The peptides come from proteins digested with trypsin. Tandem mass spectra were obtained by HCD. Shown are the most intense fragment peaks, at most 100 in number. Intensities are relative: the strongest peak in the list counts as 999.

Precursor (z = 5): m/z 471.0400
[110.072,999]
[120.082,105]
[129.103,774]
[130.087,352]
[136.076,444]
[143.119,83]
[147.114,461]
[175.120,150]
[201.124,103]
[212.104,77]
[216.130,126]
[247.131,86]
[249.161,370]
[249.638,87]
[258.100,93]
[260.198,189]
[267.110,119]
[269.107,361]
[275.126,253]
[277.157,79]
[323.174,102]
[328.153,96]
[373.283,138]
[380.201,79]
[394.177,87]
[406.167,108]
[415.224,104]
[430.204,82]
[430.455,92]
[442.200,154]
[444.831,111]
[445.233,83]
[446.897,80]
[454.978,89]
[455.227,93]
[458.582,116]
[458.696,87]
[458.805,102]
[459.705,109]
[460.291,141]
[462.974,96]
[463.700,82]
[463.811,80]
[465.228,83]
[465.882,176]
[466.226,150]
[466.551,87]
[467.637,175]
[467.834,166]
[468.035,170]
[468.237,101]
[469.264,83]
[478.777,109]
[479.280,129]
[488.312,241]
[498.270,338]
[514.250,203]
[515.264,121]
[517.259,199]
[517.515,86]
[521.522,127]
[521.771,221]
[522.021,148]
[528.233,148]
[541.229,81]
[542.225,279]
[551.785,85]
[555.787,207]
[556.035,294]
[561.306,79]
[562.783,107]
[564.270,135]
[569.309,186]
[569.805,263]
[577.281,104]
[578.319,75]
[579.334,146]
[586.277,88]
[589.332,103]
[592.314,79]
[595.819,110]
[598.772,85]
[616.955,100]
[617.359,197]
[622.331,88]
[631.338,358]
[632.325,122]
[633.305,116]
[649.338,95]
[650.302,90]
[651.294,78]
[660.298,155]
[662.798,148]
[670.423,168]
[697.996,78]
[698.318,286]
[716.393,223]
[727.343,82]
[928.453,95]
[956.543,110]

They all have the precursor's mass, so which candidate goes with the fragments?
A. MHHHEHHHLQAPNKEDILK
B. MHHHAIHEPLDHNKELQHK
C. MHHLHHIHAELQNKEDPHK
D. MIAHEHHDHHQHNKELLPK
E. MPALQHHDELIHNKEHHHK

Answer A: MHHHEHHHLQAPNKEDILK.

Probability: 99%
Marked peaks: 147.114 = y1, 260.198 = y2, 373.283 = y3, 488.312 = y4, 617.359 = y5, 956.543 = y8, 478.777 = y8^2, 578.319 = y10^2, 469.264 = y12^3, 649.338 = y16^3, 444.831 = y18^5, 269.107 = b2, 406.167 = b3, 542.225 = b8^2, 598.772 = b9^2, 662.798 = b10^2, 442.200 = b10^3, 698.318 = b11^2, 465.882 = b11^3, 660.298 = b16^3, 697.996 = b17^3, 129.103 = y1-H2O, 130.087 = y1-NH3, 569.309 = y10-H2O^2, 569.805 = y10-NH3^2, 467.637 = precursor-NH3^5, 541.229 = int(HHHE), 110.072 = immonium H, 467.834 = precursor-NH3^5 13C, 468.035 = precursor-NH3^5 13C2, 468.237 = precursor-NH3^5 13C3, 479.280 = y8^2 13C